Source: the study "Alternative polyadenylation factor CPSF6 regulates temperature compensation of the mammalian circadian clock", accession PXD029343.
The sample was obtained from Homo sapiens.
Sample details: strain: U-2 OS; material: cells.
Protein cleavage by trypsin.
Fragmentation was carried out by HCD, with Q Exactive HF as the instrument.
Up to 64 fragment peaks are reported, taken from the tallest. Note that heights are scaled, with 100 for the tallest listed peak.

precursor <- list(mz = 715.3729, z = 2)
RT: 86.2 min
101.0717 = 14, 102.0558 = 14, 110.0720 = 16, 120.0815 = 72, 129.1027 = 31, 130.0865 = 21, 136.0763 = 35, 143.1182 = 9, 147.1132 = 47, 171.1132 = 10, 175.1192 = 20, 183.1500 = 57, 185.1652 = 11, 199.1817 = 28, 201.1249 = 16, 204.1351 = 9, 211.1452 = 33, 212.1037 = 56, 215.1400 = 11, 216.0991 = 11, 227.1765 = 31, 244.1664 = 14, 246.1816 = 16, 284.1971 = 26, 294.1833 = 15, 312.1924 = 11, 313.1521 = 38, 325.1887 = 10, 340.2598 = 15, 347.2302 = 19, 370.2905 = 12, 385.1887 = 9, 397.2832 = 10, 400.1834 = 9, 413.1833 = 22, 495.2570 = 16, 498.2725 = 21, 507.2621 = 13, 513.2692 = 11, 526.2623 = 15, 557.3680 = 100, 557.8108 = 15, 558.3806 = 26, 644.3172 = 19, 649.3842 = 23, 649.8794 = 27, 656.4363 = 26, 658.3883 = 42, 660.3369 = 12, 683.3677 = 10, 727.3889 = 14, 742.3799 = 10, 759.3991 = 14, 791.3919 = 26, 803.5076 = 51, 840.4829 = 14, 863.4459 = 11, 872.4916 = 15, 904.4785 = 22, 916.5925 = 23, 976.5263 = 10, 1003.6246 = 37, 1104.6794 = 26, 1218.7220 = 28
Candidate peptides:
1) [-17.0265]-QGFPIIFHGVM[+15.9949]GK (very strong)
Monoisotopic mass: 1428.7224 Da
Precursor mass error: +6.2 ppm
Cleavages seen: 8 of 12
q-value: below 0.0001
Protein's organism: Homo sapiens
Residues the ladder does not order: Q1-F3, G9-M11
What each peak is: 101.0717 = imm. Q | 110.0720 = imm. H | 120.0815 = imm. F | 129.1027 = y1-18 | 130.0865 = y1-17 | 147.1132 = y1 | 204.1351 = y2 | 385.1887 = a4 | 413.1833 = b4 | 498.2725 = a5 | 507.2621 = y5 | 526.2623 = b5 | 557.8108 = y10^2 | 644.3172 = y6 | 683.3677 = precursor-64^2 | 727.3889 = y7-64 | 791.3919 = y7 | 904.4785 = y8